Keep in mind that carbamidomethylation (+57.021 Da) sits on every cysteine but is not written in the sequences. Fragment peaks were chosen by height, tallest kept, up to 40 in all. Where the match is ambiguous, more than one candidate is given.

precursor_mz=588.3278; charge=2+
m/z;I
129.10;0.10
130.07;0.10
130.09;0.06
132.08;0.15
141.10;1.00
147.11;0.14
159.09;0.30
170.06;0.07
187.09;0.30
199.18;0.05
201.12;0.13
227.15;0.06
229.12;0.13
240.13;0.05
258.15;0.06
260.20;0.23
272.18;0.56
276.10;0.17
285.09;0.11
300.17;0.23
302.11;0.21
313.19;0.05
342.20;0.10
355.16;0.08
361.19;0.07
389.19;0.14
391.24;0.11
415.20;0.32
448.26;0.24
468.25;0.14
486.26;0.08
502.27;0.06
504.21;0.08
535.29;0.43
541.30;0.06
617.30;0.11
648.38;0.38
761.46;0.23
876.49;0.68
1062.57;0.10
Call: LWDILSGMLK
Probability correct: 99%
PTMs: none
Monoisotopic mass: 1174.6420 Da
Share of listed intensity explained: 66%
Cleavages seen: 9 of 9
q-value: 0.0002
Source protein: Formate acetyltransferase (pflB, D5RDZ7)
Position in protein: 46-55
Organism: Fusobacterium nucleatum
Neutral mass: 1174.641 Da
Stretches of unproven order: none
Peak annotations: 876.49: y8 | 272.18: a2 | 535.29: y5 | 648.38: y6 | 415.20: b3 | 159.09: imm W | 448.26: y4 | 300.17: b2 | 260.20: y2 | 761.46: y7 | 302.11: WD internal | 276.10: SGM internal | 389.19: LSGM internal | 147.11: y1 | 229.12: DI internal | 201.12: LS internal | 391.24: y3 | 1062.57: y9 | 129.10: y1-H2O | 342.20: DIL internal | 258.15: LSG internal | 130.09: y1-NH3 | 240.13: LSG-H2O internal

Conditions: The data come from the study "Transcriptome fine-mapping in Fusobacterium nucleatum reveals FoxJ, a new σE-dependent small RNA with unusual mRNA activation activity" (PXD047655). The sample analysed here came from Fusobacterium nucleatum subsp. nucleatum ATCC 23726. Conditions of this sample: strain: ATCC 23726; material: cells; genome: NZ_CP028109.1. Enzymatic digestion was performed using trypsin. MS2 spectra: HCD, acquired on Orbitrap Fusion.